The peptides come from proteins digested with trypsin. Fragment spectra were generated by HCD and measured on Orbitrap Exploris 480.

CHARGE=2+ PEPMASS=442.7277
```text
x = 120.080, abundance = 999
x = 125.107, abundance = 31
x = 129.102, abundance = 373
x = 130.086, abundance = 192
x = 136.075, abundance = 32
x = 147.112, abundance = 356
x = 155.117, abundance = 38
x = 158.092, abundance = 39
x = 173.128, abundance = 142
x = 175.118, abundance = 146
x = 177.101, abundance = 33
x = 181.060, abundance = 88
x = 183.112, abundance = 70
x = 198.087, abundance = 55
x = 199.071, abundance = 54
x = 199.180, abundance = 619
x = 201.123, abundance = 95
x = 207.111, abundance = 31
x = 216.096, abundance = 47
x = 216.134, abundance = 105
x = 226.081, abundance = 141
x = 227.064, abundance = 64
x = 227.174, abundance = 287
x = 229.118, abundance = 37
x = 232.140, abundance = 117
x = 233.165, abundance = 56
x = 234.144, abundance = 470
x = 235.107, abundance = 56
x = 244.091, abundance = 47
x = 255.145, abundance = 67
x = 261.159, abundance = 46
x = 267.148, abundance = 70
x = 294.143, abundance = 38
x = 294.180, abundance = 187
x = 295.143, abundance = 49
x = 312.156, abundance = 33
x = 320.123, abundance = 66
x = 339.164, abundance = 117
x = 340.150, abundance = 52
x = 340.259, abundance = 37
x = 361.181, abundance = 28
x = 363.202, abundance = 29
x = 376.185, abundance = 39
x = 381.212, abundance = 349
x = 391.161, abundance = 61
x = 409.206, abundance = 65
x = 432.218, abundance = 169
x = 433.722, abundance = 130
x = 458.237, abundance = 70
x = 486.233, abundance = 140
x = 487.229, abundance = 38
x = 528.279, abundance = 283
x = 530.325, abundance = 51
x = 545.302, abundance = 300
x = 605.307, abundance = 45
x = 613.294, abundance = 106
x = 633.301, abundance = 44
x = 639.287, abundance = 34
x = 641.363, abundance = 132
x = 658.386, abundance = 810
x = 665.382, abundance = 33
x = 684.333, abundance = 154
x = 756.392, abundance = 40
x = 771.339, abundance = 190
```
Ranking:
1) QDLFFSK (prob. 0.99)
Modifications: none
Formula: C42H61N9O12
Monoisotopic mass: 883.4440 Da
Precursor mass error: -3.5 ppm
Intensity explained: 51%
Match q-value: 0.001
Ion assignments:
120.08  imm(F)
129.10  y1-H2O
130.09  y1-NH3
147.11  y1
201.12  DL-CO internal
207.11  FS-CO internal
216.10  a2
216.13  y2-H2O
226.08  b2-H2O
227.06  b2-NH3
229.12  DL internal
233.17  LF-CO internal
234.14  y2
235.11  FS internal
244.09  b2
261.16  LF internal
267.15  FF-CO internal
295.14  FF internal
339.16  b3-H2O
340.15  b3-NH3
363.20  y3-H2O
376.19  DLF internal
381.21  y3
433.72  precursor-H2O++
486.23  b4-H2O
528.28  y4
633.30  b5-H2O
641.36  y5
756.39  y6